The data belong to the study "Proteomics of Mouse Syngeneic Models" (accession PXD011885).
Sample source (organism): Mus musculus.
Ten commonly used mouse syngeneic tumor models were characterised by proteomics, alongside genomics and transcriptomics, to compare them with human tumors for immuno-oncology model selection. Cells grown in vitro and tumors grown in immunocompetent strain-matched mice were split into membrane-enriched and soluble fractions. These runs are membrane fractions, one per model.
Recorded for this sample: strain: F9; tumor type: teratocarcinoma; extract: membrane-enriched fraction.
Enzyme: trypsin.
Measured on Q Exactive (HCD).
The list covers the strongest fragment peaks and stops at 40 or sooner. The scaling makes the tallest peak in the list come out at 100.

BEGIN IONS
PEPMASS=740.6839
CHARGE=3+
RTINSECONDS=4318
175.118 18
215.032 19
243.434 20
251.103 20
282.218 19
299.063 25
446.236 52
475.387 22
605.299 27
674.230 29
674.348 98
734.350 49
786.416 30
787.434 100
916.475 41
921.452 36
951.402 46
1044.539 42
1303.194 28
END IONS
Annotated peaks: 175.12 [y1], 446.24 [y4], 605.30 [b5], 674.35 [y6], 734.35 [b6], 787.43 [y7], 916.48 [y8], 951.40 [b8], 1044.54 [y9]
Interpretation: YRDVAEC[+57.0215]GPQQELDLSSPR
Confidence in the match: 0.99
Runners-up: n/a
Elemental formula: C92H146N28O34S; Monoisotopic mass: 2219.0277 Da; Precursor error: +1.0 ppm; Share of listed intensity explained: 66%; Cleavages seen: 9 of 18; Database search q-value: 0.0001; Protein: Mini-chromosome maintenance complex-binding protein (Mcmbp, Q8R3C0); Organism: Mus musculus; Observed mass: 2219.030 Da; Order not shown by the fragments: Y1-A5, C7-G8, P9-Q10, D14-L15, S16-P18